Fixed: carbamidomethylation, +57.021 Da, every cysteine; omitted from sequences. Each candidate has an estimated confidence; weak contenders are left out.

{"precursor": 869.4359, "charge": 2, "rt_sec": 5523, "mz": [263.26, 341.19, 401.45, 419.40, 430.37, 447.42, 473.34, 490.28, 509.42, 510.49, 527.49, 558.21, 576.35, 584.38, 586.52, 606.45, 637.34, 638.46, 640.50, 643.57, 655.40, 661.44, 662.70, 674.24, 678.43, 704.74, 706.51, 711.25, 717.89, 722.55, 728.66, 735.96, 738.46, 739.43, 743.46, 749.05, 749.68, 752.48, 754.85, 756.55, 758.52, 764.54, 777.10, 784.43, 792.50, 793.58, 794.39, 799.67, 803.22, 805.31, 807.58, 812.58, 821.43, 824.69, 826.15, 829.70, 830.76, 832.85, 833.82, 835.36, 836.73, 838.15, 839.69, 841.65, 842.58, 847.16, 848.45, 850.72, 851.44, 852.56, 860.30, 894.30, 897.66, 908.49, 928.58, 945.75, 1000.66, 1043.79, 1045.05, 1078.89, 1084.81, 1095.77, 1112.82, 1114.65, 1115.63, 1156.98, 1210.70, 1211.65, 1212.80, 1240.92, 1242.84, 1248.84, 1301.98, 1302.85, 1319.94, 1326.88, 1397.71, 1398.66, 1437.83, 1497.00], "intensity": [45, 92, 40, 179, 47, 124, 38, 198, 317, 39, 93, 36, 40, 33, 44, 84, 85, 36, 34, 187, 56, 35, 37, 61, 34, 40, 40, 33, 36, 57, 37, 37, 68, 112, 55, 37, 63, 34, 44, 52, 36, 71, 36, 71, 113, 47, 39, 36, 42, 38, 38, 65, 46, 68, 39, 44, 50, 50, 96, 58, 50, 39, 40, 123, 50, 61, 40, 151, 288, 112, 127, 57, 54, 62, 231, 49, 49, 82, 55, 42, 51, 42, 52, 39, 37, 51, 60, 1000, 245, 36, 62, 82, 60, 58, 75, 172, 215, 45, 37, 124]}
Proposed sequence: QLVADPADSGFFAPFR
Confidence in the match: confident, 99%
Close rivals: none close
Modifications: none
Chemical formula: C81H116N20O23
Protein: DUF885 domain-containing protein (MXAN_2860, Q1D8F2)
Location: 202-217
Neutral mass: 1736.857 Da
Explained peaks: 419.40 is y3 | 490.28 is y4 | 637.34 is y5 | 784.43 is y6 | 841.65 is y7 | 928.58 is y8 | 1043.79 is y9 | 1114.65 is y10 | 1211.65 is y11 | 1326.88 is y12 | 1397.71 is y13 | 1497.00 is y14 | 341.19 is b3 | 527.49 is b5 | 897.66 is b9 | 1248.84 is b12 | 1319.94 is b13 | 401.45 is y3-H2O | 509.42 is b5-H2O | 678.43 is b7-NH3 | 792.50 is b8-H2O | 606.45 is b6-H2O or y11^2 | 638.46 is y5+i | 842.58 is y7+i | 1212.80 is y11+i | 1398.66 is y13+i

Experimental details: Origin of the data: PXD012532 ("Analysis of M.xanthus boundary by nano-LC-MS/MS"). The sample was prepared from Myxococcus xanthus DK 1622. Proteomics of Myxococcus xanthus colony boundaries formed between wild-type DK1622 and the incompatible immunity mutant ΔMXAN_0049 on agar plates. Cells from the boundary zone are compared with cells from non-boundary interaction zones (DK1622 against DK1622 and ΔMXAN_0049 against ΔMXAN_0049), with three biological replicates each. The sample: strain: DK1622; material: colony cells from interaction zone; medium: CTT agar (1.5%); pairing: wild type with wild type (non-boundary); genotype: wild type. The digest was prepared with trypsin. Fragment spectra were generated by CID and measured on LTQ Orbitrap Velos. The fragment scans are low resolution (about ±0.5 m/z).